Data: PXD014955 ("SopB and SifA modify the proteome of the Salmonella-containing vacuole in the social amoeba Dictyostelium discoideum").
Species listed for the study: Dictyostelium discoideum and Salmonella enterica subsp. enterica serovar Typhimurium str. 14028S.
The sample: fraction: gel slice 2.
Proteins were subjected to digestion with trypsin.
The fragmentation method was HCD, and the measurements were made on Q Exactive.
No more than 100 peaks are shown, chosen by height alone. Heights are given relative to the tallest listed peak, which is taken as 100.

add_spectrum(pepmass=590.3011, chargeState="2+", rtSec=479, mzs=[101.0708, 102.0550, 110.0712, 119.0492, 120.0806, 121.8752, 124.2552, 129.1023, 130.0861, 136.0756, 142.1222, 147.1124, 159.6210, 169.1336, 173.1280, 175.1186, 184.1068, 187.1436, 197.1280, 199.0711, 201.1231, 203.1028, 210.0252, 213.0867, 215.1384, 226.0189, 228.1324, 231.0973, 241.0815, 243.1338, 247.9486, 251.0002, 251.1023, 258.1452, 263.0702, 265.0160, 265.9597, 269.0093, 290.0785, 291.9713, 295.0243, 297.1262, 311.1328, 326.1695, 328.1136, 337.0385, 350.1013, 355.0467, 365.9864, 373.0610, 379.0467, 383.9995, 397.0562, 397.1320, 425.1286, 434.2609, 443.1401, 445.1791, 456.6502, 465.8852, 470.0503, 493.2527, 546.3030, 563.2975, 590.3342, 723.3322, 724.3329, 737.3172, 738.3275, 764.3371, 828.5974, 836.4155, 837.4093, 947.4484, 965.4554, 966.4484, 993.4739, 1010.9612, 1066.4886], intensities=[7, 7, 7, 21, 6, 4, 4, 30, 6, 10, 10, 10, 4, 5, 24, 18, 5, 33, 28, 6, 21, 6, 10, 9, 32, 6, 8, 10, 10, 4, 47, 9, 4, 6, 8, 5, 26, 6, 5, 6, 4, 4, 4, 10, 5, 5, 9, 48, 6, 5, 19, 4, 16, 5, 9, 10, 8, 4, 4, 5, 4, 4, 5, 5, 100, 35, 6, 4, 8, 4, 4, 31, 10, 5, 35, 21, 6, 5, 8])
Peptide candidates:
1. LTEIC[Carbamidomethyl]ESTVK (very high, 99%)
PTMs: carbamidomethylation on C5 | Elemental formula: C49H86N12O19S | Protein: Calcineurin-like phosphoesterase domain-containing protein (DDB_G0284223, Q54PY8) | Location: 329-338 | Residues the ladder does not order: L1-T2, S7-V9
Annotated peaks: 147.11 is y1, 434.26 is y4, 563.30 is y5, 723.33 is y6, 836.42 is y7, 965.46 is y8, 215.14 is b2, 129.10 is y1-H2O, 130.09 is y1-NH3, 947.45 is y8-H2O, 197.13 is b2-H2O, 326.17 is b3-H2O, 187.14 is a2, 102.06 is imm(E), 724.33 is y6 13C